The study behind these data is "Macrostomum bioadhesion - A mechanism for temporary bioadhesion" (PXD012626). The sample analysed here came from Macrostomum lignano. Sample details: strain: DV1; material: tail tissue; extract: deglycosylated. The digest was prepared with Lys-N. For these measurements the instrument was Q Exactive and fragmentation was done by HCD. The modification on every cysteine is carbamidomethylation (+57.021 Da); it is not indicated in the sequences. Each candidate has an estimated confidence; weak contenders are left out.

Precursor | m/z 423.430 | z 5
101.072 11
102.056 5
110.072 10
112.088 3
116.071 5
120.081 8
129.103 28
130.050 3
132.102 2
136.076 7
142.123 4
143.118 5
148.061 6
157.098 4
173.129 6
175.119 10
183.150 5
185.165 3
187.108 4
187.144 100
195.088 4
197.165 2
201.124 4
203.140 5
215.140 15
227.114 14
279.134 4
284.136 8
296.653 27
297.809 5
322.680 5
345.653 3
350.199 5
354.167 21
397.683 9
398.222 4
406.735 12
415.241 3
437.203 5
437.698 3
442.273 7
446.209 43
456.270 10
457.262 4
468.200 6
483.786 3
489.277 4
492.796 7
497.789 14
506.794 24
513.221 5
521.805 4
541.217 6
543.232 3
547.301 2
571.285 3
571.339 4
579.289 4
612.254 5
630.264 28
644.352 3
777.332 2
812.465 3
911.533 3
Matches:
  KIGRIEDVTPIPSDCTRR - probable, 90%
Calculated mass: 2112.1110 Da; Backbone bonds with an ion: 8 of 17; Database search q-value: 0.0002; Measured neutral mass: 2112.114 Da
Peak labels: [(102.056, "imm E"), (112.088, "imm R-NH3"), (175.119, "y1"), (296.653, "y4++"), (297.809, "y7+++"), (345.653, "y5-NH3++"), (354.167, "y5++"), (397.683, "y6++"), (398.222, "b7-NH3++"), (406.735, "b7++"), (415.241, "y3-NH3"), (437.203, "y7-H2O++"), (437.698, "y7-NH3++"), (446.209, "y7++"), (456.270, "b8++"), (497.789, "b9-H2O++"), (506.794, "b9++"), (777.332, "y6-NH3"), (812.465, "b7"), (911.533, "b8")]